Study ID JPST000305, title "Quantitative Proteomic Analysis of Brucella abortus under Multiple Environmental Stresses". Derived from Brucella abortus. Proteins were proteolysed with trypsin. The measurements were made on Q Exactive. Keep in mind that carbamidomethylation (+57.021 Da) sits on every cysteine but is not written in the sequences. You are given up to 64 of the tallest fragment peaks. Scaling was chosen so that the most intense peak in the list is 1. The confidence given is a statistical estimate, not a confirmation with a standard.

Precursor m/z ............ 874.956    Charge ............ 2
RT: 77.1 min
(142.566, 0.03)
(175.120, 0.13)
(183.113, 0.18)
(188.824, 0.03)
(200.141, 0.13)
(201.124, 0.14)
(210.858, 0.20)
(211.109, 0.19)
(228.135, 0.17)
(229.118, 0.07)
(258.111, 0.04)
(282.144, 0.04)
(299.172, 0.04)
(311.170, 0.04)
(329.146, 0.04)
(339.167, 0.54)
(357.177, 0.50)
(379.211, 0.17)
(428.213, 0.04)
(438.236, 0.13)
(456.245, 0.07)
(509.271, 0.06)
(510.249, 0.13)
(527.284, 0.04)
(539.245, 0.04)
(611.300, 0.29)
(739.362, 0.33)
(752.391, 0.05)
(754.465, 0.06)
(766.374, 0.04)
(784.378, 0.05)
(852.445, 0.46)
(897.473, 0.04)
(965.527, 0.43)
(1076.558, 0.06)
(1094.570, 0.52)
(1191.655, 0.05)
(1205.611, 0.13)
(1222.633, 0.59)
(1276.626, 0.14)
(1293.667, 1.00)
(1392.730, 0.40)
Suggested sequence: EVQVAQELLQTMGFR - confident, 99%
Elemental formula: C76H125N21O24S
Matched intensity: 91%
Bonds covered: 12 of 14
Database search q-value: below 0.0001
Source protein: 4-hydroxy-3-methylbut-2-en-1-yl diphosphate synthase (flavodoxin) (ispG, Q57BA5)
Protein positions: 284-298
Protein's organism: Brucella abortus
Explained peaks:
* 1293.667 = y11
* 1222.633 = y10
* 339.167 = b3-18
* 1094.570 = y9
* 357.177 = b3
* 852.445 = y7
* 965.527 = y8
* 1392.730 = y12
* 739.362 = y6
* 611.300 = y5
* 211.109 = b2-18
* 379.211 = y3
* 228.135 = internal-VQ
* 1276.626 = y11-17
* 201.124 = a2
* 200.141 = internal-VQ-28
* 175.120 = y1
* 1205.611 = y10-17
* 510.249 = y4
* 438.236 = b4-18
* 229.118 = b2
* 456.245 = b4
* 509.271 = b5-18
* 1076.558 = y9-18
* 784.378 = b7
* 752.391 = y13-17(2+)
* 897.473 = b8
* 428.213 = internal-VAQE
* 766.374 = b7-18
* 299.172 = internal-QVA
* 527.284 = b5
* 258.111 = internal-QE
* 329.146 = internal-AQE